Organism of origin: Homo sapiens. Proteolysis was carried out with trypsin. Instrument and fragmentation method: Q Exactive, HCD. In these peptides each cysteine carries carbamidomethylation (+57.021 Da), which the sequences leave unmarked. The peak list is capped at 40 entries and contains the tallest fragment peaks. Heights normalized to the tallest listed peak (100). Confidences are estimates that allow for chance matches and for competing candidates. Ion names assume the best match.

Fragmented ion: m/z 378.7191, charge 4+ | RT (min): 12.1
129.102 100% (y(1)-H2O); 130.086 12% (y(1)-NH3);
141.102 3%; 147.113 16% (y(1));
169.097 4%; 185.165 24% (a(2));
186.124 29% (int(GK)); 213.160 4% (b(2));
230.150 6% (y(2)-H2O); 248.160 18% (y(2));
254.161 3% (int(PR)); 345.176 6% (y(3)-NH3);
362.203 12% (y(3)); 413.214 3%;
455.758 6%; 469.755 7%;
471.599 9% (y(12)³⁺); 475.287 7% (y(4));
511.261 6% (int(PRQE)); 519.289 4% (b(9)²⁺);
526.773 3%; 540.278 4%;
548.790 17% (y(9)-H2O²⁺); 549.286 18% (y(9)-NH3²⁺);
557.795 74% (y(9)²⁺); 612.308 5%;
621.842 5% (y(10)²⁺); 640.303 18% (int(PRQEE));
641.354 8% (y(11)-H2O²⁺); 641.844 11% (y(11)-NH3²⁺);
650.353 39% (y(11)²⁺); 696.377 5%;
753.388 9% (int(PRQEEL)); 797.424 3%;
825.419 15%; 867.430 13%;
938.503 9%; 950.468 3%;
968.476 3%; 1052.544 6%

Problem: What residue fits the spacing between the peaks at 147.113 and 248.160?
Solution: Gap: 101.047 | Match: threonine (T) | Residue mass: 101.048

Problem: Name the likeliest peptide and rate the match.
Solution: VLGKPRQEELNTK
Est. probability: 99%

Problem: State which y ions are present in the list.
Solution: y1, y2, y3, y4, y9, y10, y11 and y12.